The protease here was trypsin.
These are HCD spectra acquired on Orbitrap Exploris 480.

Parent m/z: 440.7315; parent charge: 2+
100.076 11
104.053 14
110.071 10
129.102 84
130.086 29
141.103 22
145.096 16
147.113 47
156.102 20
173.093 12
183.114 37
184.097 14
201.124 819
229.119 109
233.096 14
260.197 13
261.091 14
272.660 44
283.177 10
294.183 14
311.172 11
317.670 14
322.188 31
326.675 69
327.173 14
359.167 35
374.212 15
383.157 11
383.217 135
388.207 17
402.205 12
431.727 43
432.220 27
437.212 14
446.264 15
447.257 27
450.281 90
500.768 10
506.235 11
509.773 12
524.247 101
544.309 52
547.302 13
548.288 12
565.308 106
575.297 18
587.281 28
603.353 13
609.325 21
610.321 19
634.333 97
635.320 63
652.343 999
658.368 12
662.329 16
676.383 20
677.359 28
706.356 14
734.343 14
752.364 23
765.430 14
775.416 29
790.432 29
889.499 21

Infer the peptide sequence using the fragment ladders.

Converting the precursor at m/z 440.7315 (2+) to neutral mass gives 879.448 Da.

y series, read from the C-terminus, starting from water plus a proton (19.018):
y1 147.113: +128.095 = K
y2 294.183: +147.070 = F
y3 450.281: +156.098 = R
y4 565.308: +115.027 = D
y5 652.343: +87.035 = S
y6 765.430: +113.087 = L/I
From the last y ion up to MH+: 115.03 = D

b series (read from the N-terminus; start 1.007, a proton):
b2 229.119: +228.112 = a gap (could be D + L/I, or E + V, or M + P, in either order)
b 587.281: +358.162 = an unread stretch
b 734.343: +147.062 = F
Remainder from the last b ion to MH+ minus water: 128.10 = K

DLSDRFK, calculated mass 879.445 Da, is the peptide that was matched. Note that the steps do not separate L from I.

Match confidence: 99%
Marked peaks: y1-H2O (129.10); y1-NH3 (130.09); y1 (147.11); a2 (201.12); b2 (229.12); y2 (294.18); y5-H2O 2+ (317.67); y5 2+ (326.68); b6-NH3 2+ (359.17); y6-H2O 2+ (374.21); y6 2+ (383.22); parent-H2O 2+ (431.73); parent-NH3 2+ (432.22); y3 (450.28); int. SDRF (506.24); y4-H2O (547.30); y4-NH3 (548.29); y4 (565.31); b5 (587.28); y5-H2O (634.33); y5-NH3 (635.32); y5 (652.34); a6 (706.36); b6 (734.34); y6 (765.43)
Looks chimeric with: AIHPVTGVPGGVSK, 3+, precursor 440.26. Ions: b3 (322.19); y5 (447.26); y6 (544.31); b7 (676.38)